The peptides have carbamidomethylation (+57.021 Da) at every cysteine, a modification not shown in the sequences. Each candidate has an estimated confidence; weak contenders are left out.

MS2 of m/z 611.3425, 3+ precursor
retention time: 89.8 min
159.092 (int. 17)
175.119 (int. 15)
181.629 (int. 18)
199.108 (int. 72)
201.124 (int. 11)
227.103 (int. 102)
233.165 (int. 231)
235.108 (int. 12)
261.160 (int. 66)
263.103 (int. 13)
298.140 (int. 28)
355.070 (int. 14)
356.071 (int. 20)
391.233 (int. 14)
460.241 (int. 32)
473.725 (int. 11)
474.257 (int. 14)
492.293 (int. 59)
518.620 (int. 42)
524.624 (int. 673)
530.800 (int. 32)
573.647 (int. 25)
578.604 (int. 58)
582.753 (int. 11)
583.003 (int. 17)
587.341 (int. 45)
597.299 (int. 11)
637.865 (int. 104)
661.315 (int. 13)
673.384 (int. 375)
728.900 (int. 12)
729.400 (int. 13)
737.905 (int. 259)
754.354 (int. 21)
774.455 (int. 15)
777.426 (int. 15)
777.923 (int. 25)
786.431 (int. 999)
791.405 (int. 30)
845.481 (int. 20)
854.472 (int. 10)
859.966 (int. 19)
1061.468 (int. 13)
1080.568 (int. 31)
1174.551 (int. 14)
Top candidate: LFPEATIIRPSDIFGR 99%
Modifications: none
Chemical formula: C85H134N22O23
Precursor error: +3.5 ppm
Matched intensity: 88%
Bond coverage: 11 of 15
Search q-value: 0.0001
Protein match: NADH dehydrogenase [ubiquinone] 1 alpha subcomplex subunit 9, mitochondrial (Ndufa9, G3GUK6)
Residues: 194-209
Measured neutral mass: 1831.006 Da
Fragment annotation: y14(2+) at 786.43; y14(3+) at 524.62; y12(2+) at 673.38; y13(2+) at 737.91; a2 at 233.17; y11(2+) at 637.87; PE internal at 227.10; PE-CO internal at 199.11; b2 at 261.16; y4 at 492.29; y10(2+) at 587.34; y9(2+) at 530.80; y7 at 791.41; PEA internal at 298.14; y15(3+) at 573.65; y14-NH3(2+) at 777.92; y15(2+) at 859.97; y1 at 175.12; y14-H2O(2+) at 777.43; y8(2+) at 474.26; y13-H2O(2+) 13C at 729.40; y13-H2O(2+) at 728.90
Probably co-isolated: VPEWFLDYWHPSEK (3+, m/z 611.63): y4 at 460.24; y5 at 597.30; y8 at 1061.47; y9 at 1174.55

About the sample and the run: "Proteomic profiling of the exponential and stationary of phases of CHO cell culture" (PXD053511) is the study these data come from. Sample source (organism): Cricetulus griseus. Experimental condition: strain: CHO-K1GS (non-antibody producing); material: cell pellet; medium: CD FortiCHO with 4 mM L-glutamine; treatment: cycloheximide before harvest; dose: 100 µg/ml for 5 min; time: 96 h (exponential phase). The digesting enzyme was trypsin. The fragmentation method was HCD, and the measurements were made on Orbitrap Eclipse.